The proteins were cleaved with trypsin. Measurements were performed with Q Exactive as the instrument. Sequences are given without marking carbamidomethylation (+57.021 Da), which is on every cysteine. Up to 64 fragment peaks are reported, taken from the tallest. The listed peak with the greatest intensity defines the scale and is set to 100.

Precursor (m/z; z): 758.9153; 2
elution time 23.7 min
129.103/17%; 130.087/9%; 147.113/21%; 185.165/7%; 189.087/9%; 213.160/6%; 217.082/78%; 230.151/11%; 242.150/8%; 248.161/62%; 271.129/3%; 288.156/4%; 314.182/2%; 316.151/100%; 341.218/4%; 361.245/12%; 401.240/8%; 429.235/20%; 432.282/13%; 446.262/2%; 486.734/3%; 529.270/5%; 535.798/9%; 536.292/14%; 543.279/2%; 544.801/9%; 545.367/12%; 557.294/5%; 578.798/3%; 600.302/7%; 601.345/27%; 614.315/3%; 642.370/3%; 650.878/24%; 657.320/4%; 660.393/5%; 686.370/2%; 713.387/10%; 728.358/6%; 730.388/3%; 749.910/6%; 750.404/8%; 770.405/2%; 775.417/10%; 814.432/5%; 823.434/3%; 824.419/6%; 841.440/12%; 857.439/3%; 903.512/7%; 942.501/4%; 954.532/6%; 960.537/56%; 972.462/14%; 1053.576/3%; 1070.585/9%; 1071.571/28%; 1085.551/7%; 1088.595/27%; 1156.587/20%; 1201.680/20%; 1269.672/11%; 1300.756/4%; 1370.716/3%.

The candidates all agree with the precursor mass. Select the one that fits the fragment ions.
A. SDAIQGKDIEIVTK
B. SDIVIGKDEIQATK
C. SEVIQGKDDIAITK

Answer C: SEVIQGKDDIAITK.

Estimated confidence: near certain, 99%
Ion assignments: 129.10 [y_1-H2O] | 130.09 [y_1-NH3] | 147.11 [y_1] | 185.17 [int. VI-CO] | 189.09 [a_2] | 213.16 [int. VI] | 217.08 [b_2] | 230.15 [y_2-H2O] | 242.15 [int. IQ] | 248.16 [y_2] | 288.16 [a_3] | 314.18 [int. QGK] | 316.15 [b_3] | 341.22 [int. VIQ] | 361.25 [y_3] | 401.24 [a_4] | 429.24 [b_4] | 432.28 [y_4] | 486.73 [b_9²⁺] | 535.80 [y_10-H2O²⁺] | 536.29 [y_10-NH3²⁺] | 543.28 [b_10²⁺] | 544.80 [y_10²⁺] | 545.37 [y_5] | 557.29 [b_5] | 578.80 [b_11²⁺] | 601.35 [y_11²⁺] | 614.32 [b_6] | 650.88 [y_12²⁺] | 660.39 [y_6] | 749.91 [prec-H2O²⁺] | 750.40 [prec-NH3²⁺] | 775.42 [y_7] | 857.44 [b_8] | 903.51 [y_8] | 960.54 [y_9] | 972.46 [b_9] | 1070.59 [y_10-H2O] | 1071.57 [y_10-NH3] | 1085.55 [b_10] | 1088.60 [y_10] | 1156.59 [b_11] | 1201.68 [y_11] | 1269.67 [b_12] | 1300.76 [y_12] | 1370.72 [b_13]